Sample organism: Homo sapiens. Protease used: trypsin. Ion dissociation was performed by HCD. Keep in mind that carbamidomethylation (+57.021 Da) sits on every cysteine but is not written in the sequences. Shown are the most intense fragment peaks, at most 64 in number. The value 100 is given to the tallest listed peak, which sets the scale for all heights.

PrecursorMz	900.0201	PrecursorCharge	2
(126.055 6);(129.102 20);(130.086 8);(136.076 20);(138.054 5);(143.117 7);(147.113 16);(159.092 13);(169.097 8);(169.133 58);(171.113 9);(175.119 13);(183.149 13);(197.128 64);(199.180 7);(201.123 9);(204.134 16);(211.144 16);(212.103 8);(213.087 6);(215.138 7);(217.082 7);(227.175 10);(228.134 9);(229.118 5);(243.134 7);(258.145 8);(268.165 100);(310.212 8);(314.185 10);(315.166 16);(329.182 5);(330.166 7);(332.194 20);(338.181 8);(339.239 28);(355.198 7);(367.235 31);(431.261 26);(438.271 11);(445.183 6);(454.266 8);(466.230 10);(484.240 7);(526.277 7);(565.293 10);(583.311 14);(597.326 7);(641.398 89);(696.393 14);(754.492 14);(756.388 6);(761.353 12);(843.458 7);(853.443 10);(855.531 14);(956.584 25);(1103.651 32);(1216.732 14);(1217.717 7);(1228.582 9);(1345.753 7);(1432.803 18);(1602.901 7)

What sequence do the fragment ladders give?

For the precursor at m/z 900.0201 in charge state 2+, the neutral mass is 1798.026 Da.

y ladder, starting at 19.018 for water plus a proton, read from the C-terminus:
y1 147.113: +128.095 = K
y2 204.134: +57.021 = G
y3 332.194: +128.060 = Q
y4 431.261: +99.067 = V
y6 641.398: +210.137 = a gap (could be L/I + P, in either order)
y8 855.531: +214.133 = a gap (could be L/I + T, in either order)
y9 956.584: +101.053 = T
y10 1103.651: +147.067 = F
y11 1216.732: +113.081 = L/I
y13 1432.803: +216.071 = a gap (could be D + T, or E + S, in either order)
y15 1602.901: +170.098 = a gap (could be A + V, or G + L/I, in either order)
Gap from the last y ion to MH+: 196.13 = a gap (could be P + V, in either order)

Start at 1.007 (a proton) and follow the b series from the N-terminus:
b2 197.128: +196.121 = a gap (could be P + V, in either order)
b3 268.165: +71.037 = A
b4 367.235: +99.070 = V
b5 454.266: +87.031 = S
b6 583.311: +129.045 = E
b7 696.393: +113.082 = L/I
b8 843.458: +147.065 = F

So far the sequence reads {196.121}AVSELFT{214.133}{210.137}VQGK, with masses in place of the unread parts. I and L are not distinguished.

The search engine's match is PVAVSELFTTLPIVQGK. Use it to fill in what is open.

- PV: calculated 196.121, observed 196.121
- TL: calculated 214.132, observed 214.133
- PI: calculated 210.137, observed 210.137
The peptide's calculated mass is 1798.024 Da.

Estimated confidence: firm
Marked peaks:
129.102 y(1)-H2O
130.086 y(1)-NH3
143.117 VA-CO internal
147.113 y(1)
169.133 a(2)
171.113 VA internal
183.149 LP-CO internal
197.128 b(2)
204.134 y(2)
211.144 LP internal
215.138 TL internal
217.082 SE internal
228.134 VQ internal
243.134 EL internal
258.145 AVS internal
268.165 b(3)
310.212 PIV internal
314.185 y(3)-H2O
315.166 y(3)-NH3
330.166 SEL internal
332.194 y(3)
339.239 a(4)
367.235 b(4)
431.261 y(4)
438.271 PIVQ internal
454.266 b(5)
565.293 b(6)-H2O
583.311 b(6)
641.398 y(6)
696.393 b(7)
843.458 b(8)
855.531 y(8)
956.584 y(9)
1103.651 y(10)
1216.732 y(11)
1432.803 y(13)
1602.901 y(15)